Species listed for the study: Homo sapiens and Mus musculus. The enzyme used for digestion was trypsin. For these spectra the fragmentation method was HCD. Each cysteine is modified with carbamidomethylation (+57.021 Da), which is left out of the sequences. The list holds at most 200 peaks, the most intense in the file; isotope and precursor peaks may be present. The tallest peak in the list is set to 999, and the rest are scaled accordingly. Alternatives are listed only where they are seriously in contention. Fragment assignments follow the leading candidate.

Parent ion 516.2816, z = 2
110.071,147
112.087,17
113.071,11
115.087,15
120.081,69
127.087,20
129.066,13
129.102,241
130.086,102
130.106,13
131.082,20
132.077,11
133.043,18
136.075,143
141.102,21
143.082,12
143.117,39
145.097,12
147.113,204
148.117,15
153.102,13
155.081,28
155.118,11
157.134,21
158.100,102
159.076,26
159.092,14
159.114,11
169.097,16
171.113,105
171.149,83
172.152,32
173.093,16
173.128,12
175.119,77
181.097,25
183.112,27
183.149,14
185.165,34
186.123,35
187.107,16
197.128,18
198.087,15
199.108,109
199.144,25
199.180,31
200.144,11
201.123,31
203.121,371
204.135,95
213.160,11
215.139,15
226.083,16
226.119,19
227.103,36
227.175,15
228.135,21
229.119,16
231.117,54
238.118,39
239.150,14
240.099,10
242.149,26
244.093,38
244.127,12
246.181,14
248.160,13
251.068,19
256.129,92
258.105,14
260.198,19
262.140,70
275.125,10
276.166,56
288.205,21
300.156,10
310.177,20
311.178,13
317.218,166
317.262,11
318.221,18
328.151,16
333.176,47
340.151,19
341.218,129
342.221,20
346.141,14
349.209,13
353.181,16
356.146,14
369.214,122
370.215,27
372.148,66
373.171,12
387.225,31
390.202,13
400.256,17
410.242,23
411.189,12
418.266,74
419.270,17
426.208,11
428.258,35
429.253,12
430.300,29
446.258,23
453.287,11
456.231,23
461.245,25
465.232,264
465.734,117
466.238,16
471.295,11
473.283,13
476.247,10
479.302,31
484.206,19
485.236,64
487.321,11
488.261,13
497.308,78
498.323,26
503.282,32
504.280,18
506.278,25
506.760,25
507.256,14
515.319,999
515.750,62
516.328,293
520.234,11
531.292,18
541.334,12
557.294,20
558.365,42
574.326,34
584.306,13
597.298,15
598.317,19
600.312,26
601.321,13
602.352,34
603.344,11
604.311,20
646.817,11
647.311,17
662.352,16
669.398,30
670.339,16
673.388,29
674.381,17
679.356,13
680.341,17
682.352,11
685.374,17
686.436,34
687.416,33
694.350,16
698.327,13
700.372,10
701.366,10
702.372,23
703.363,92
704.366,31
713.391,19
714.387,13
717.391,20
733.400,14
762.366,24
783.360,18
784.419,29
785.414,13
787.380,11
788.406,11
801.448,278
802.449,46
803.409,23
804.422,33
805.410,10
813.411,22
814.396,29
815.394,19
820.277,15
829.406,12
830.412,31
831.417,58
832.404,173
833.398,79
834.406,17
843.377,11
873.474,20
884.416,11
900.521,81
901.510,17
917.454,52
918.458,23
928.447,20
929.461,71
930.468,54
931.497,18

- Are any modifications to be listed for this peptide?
  The answer is no.

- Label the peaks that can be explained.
  147.11 -> y1 +K, 204.14 -> y2 +G, 317.22 -> y3 +L, 430.30 -> y4 +L, 558.37 -> y5 +Q, 801.45 -> y7 +DQ, 900.52 -> y8 +V, 231.12 -> b2 +MV, 346.14 -> b3 +D, 129.10 -> y1-H2O, 130.09 -> y1-NH3, 186.12 -> y2-H2O, 187.11 -> y2-NH3, 541.33 -> y5-NH3, 669.40 -> y6-NH3, 784.42 -> y7-NH3, 698.33 -> b6-NH3, 203.12 -> a2, 485.24 -> int DQQL, 130.11 -> y1-H2O+i, 148.12 -> y1+i, 318.22 -> y3+i, 802.45 -> y7+i

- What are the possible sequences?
  MVDQQLLGK - secure, 99%

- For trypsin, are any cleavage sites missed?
  Missed cleavages: none.

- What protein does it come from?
  P2X purinoceptor 7 (P2rx7, Q9Z1M0, Mus musculus), residues 411 to 419.

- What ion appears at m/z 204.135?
  The peak at m/z 204.135 is the ion y2, which here means the last 2 residues (GK), charge 1+.